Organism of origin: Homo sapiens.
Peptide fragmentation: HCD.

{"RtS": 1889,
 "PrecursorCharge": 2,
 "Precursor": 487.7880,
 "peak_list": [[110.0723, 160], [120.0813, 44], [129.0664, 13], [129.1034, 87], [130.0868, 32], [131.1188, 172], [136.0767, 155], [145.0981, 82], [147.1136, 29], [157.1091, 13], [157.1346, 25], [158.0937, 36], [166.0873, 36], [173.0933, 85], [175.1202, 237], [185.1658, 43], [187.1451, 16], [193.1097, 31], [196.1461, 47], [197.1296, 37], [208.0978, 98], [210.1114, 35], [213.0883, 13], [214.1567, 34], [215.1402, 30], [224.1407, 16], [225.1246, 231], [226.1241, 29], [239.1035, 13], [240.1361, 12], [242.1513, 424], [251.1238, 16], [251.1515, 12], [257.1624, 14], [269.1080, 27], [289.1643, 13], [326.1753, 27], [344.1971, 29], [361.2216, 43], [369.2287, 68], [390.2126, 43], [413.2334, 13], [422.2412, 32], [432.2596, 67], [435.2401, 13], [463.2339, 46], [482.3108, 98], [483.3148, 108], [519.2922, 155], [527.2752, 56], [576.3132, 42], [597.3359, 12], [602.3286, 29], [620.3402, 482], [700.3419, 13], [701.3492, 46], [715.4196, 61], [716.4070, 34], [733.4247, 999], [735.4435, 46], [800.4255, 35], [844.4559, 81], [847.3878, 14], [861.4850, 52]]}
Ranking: {"IQITSASVR": "high, 99%"}
Modified residues: none
Formula: C41H75N13O14
Explained intensity: 61%
Bonds covered: 7 of 8
Organism: Homo sapiens
Observed mass: 973.561 Da
Peak annotations: y1 (175.1202), y3 (361.2216), y4 (432.2596), y5 (519.2922), y6 (620.3402), y7 (733.4247), y8 (861.4850), b2 (242.1513), y1-H2O (157.1091), y1-NH3 (158.0937), y2-NH3 (257.1624), y3-NH3 (344.1971), y6-H2O (602.3286), y7-H2O (715.4196), y8-NH3 (844.4559), y8-H2O^2 (422.2412), b2-H2O (224.1407), b2-NH3 (225.1246), a2 (214.1567), internal IT-CO (187.1451), internal IT-H2O (197.1296), internal IT (215.1402)